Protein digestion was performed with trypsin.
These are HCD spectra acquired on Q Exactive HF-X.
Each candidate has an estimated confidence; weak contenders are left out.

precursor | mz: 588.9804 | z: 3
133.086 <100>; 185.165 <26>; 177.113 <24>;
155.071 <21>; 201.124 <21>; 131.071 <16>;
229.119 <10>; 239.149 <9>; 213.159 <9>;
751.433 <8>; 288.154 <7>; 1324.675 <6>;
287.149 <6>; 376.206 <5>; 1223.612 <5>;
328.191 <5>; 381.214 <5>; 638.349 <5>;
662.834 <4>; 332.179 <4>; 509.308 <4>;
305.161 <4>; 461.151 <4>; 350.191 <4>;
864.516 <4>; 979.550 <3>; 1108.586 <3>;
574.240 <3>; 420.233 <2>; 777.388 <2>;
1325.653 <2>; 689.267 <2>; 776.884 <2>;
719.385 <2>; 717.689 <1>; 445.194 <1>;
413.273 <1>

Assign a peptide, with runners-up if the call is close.
  VLDITDEDILEKFSK [near certain, 99%]

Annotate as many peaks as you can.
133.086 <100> [?]; 185.165 <26> [a2]; 177.113 <24> [?];
155.071 <21> [?]; 201.124 <21> [?]; 131.071 <16> [?];
229.119 <10> [?]; 239.149 <9> [?]; 213.159 <9> [b2];
751.433 <8> [y6]; 288.154 <7> [?]; 1324.675 <6> [y11];
287.149 <6> [?]; 376.206 <5> [?]; 1223.612 <5> [y10];
328.191 <5> [b3]; 381.214 <5> [y3]; 638.349 <5> [y5];
662.834 <4> [y11 2+]; 332.179 <4> [?]; 509.308 <4> [y4];
305.161 <4> [?]; 461.151 <4> [TDED internal]; 350.191 <4> [?];
864.516 <4> [y7]; 979.550 <3> [y8]; 1108.586 <3> [y9];
574.240 <3> [?]; 420.233 <2> [?]; 777.388 <2> [y13 2+ isotope];
1325.653 <2> [?]; 689.267 <2> [?]; 776.884 <2> [y13 2+];
719.385 <2> [?]; 717.689 <1> [?]; 445.194 <1> [DITD internal];
413.273 <1> [?]

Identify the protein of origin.
60S acidic ribosomal protein P0 (PF3D7_1130200, Q8II61), residues 203 to 217.

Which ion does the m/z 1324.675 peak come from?
m/z 1324.675: y11, the last 11 residues (TDEDILEKFSK), charge 1+.

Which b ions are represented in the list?
b2 and b3.

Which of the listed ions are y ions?
y3, y4, y5, y6, y7, y8, y9, y10, y11 and y13.